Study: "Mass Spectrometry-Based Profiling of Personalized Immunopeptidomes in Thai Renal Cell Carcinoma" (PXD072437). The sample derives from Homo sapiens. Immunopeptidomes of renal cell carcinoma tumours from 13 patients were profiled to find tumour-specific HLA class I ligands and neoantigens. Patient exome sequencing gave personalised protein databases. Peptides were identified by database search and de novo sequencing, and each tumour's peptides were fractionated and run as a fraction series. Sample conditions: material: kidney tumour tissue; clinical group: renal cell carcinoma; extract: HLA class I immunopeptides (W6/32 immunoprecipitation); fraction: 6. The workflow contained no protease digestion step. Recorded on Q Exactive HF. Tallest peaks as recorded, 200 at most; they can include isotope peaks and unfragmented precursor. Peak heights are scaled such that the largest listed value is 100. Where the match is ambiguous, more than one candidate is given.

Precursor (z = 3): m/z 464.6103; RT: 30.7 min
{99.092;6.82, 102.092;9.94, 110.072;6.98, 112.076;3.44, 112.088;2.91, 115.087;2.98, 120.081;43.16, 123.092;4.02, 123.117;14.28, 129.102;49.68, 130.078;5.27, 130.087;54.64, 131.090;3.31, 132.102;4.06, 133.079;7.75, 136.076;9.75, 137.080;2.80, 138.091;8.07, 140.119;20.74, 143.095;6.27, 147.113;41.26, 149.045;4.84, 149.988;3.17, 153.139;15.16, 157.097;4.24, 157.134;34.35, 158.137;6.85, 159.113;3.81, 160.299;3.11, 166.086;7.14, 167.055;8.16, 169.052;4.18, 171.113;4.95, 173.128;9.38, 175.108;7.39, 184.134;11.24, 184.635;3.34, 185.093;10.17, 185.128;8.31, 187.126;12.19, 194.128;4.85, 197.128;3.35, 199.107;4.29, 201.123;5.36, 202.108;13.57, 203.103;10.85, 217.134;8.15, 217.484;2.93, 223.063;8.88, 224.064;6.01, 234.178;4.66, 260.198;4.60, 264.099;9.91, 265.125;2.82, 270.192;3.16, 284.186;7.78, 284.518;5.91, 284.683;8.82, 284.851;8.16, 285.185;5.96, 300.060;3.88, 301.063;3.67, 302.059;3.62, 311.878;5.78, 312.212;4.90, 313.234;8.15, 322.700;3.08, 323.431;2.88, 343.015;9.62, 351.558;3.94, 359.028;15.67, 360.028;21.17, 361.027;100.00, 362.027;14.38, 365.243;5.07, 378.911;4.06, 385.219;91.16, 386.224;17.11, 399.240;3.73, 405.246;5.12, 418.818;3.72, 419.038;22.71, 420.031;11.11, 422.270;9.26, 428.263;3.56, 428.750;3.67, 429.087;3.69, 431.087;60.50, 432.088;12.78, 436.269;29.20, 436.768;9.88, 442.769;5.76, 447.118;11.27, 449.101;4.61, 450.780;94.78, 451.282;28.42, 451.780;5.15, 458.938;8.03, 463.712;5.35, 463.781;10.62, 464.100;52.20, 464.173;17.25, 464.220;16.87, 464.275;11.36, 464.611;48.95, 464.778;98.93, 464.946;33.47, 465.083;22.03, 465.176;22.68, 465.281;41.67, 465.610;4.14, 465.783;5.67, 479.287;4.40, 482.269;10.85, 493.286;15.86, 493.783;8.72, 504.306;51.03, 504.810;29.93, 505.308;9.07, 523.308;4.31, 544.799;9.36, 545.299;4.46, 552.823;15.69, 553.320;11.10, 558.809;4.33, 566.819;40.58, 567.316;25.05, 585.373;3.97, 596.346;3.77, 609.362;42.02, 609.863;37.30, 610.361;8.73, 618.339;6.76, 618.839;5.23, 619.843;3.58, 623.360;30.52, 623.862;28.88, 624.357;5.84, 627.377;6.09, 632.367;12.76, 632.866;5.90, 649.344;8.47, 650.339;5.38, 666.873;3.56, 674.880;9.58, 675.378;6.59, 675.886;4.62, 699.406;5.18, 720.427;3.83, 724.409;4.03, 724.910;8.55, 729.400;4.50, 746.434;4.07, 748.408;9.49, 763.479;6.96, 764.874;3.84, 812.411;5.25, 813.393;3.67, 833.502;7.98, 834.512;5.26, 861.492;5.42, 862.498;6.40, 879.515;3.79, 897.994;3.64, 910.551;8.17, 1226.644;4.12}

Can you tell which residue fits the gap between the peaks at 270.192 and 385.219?
The match is aspartate (D): gap 115.027, residue mass 115.027.

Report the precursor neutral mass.
The value is 1390.809 Da, the product of (m/z − 1.00728) and 3.

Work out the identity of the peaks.
147.113	y1 +K
260.198	y2 +L
763.479	y6
910.551	y7 +F
504.306	y8++ +P
270.192	b2 +RI
385.219	b3 +D
482.269	b4 +P
493.286	b8++
566.819	b9++ +F
623.360	b10++ +L
129.102	y1-H2O
130.087	y1-NH3
609.362	y10-H2O++
458.938	prec-NH3+++
464.611	prec+++
112.088	imm(R-NH3)
120.081	imm(F)
131.090	y1-NH3 M+1
386.224	b3 M+1
464.946	prec+++ M+1
465.281	prec+++ M+2
493.783	b8++ M+1
504.810	y8++ M+1
505.308	y8++ M+2
567.316	b9++ M+1
609.863	y10-H2O++ M+1
610.361	y10-H2O++ M+2
623.862	b10++ M+1

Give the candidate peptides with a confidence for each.
RIDPFVRTFLK - near certain, 99%

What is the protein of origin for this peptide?
Dolichyl-diphosphooligosaccharide--protein glycosyltransferase 48 kDa subunit (DDOST, P39656), residues 359 to 369.

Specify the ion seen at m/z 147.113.
m/z 147.113 is assigned as y1, that is, the last residue (K), charge 1+.